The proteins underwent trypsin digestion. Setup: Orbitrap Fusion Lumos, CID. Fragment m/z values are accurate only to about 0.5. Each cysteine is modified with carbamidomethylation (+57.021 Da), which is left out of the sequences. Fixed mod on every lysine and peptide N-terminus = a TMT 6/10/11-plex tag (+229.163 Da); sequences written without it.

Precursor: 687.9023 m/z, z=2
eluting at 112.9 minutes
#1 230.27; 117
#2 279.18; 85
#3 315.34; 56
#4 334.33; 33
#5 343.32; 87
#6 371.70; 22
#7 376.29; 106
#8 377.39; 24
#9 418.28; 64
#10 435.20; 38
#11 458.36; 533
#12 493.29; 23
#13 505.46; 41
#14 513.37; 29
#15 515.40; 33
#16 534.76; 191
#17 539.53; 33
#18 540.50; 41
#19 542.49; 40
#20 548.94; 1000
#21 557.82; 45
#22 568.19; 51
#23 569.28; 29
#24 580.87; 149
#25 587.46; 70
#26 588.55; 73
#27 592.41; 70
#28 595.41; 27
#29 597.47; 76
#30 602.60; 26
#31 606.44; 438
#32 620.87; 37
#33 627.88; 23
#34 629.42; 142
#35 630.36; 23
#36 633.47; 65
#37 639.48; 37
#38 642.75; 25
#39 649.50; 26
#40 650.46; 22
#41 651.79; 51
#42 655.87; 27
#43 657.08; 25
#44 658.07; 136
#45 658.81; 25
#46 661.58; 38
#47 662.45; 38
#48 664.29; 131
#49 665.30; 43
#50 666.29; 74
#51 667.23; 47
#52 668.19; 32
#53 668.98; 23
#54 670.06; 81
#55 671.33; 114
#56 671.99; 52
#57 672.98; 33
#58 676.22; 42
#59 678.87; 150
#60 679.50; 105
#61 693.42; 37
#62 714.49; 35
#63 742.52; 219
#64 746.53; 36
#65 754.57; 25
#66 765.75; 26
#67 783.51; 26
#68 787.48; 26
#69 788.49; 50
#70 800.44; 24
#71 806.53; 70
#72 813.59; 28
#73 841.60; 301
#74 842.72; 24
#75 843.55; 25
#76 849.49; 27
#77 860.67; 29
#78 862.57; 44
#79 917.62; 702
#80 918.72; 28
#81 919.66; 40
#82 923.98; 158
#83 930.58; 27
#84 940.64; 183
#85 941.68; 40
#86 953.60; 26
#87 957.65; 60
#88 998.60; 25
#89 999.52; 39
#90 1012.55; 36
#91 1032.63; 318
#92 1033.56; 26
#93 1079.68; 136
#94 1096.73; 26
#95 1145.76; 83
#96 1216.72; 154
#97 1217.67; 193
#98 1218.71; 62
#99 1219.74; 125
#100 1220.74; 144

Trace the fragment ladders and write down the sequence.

From precursor m/z 687.9023 and charge 2+, the neutral mass comes to 1373.790 Da.

Reading from the C-terminal end, the y series starts at water plus a proton (19.018):
y2 279.18: +260.16 = maybe E + M, or F + L/I, or L/I + M(+15.99), or P + Y; order not shown
y(n) 633.47: +354.29 = an open gap
y(n) 746.53: +113.06 = L/I
y(n) 860.67: +114.14 = N
y(n) 917.62: +56.95 = G
y(n) 1032.63: +115.01 = D
Intact peptide (MH+) less the final y ion: 342.17 = L/I with the terminal +229.16

b ladder from the N-terminus, baseline proton = 1.007:
b1 343.32: +342.31 = L/I with the terminal +229.16
b2 458.36: +115.04 = D
b3 515.40: +57.04 = G
b4 629.42: +114.02 = N
b5 742.52: +113.10 = L/I
b6 841.60: +99.08 = V
b7 940.64: +99.04 = V
b8 1096.73: +156.09 = R
Between the last b ion and the whole peptide (MH+ - H2O): 260.06 = maybe E + M, or F + L/I, or L/I + M(+15.99), or P + Y; order not shown

Sequence with mass gaps: LDGNLVVR[gap 260.16]. Read L as L or I.

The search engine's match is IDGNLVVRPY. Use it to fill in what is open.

260.16: PY, 260.116 by calculation
The whole peptide comes to 1373.787 Da, against 1373.790 measured.

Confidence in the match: confident
Fragment annotation: 548.94 [b8++]; 917.62 [y8]; 458.36 [b2]; 1032.63 [y9]; 841.60 [b6]; 742.52 [b5]; 940.64 [b7]; 678.87 [p-H2O++]; 629.42 [b4]; 1079.68 [b8-NH3]; 343.32 [b1]; 279.18 [y2]; 633.47 [y5]; 418.28 [y3-NH3]; 315.34 [a1]; 941.68 [b7 13C]; 746.53 [y6]; 714.49 [a5]; 515.40 [b3]; 860.67 [y7]; 813.59 [a6]; 918.72 [y8 13C]; 1096.73 [b8]; 1033.56 [y9 13C]; 843.55 [y7-NH3]; 842.72 [b6 13C]; 630.36 [b4 13C]